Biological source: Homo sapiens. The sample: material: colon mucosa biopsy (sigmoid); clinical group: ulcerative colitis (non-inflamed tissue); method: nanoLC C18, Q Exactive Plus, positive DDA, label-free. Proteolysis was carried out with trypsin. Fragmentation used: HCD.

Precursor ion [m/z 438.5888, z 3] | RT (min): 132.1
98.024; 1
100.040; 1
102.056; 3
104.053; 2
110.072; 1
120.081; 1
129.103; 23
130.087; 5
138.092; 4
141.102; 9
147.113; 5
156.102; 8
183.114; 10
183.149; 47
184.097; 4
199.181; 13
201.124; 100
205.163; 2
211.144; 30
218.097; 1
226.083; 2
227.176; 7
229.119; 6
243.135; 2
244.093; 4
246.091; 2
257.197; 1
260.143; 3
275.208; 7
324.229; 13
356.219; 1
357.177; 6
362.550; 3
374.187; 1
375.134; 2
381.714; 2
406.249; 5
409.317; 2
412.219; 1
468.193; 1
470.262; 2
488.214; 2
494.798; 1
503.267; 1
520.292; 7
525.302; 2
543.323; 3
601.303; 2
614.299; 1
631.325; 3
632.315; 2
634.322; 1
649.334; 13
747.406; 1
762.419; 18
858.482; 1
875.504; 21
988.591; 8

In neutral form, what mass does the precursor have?
1312.745 Da = 3 × (m/z − 1.00728).

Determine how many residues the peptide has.
Residues: 11.

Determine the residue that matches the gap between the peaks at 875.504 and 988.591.
The step is 113.087; leucine or isoleucine (L/I) has residue mass 113.084 and matches it.

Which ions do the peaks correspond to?
201.124 -> a2, 183.149 -> LP-CO internal, 211.144 -> LP internal, 129.103 -> y1-H2O, 875.504 -> y7, 762.419 -> y6, 649.334 -> y5, 199.181 -> LL-CO internal, 324.229 -> LPL internal, 988.591 -> y8, 227.176 -> LL internal, 520.292 -> y4, 275.208 -> y2, 229.119 -> b2, 357.177 -> IEN internal, 147.113 -> y1, 406.249 -> y3, 130.087 -> y1-NH3, 244.093 -> EN internal, 260.143 -> MK internal, 102.056 -> imm(E), 362.550 -> y9³⁺, 631.325 -> y5-H2O, 543.323 -> y9²⁺, 104.053 -> imm(M), 470.262 -> LIEN internal, 243.135 -> IE internal, 246.091 -> NM internal, 375.134 -> ENM internal, 381.714 -> y6²⁺, 226.083 -> EN-H2O internal, 494.798 -> y8²⁺, 503.267 -> y4-NH3, 257.197 -> y2-H2O, 858.482 -> y7-NH3, 356.219 -> LIE internal, 218.097 -> NM-CO internal, 374.187 -> NMK internal

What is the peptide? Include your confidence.
DLPLLIENMKK
Estimated confidence: secure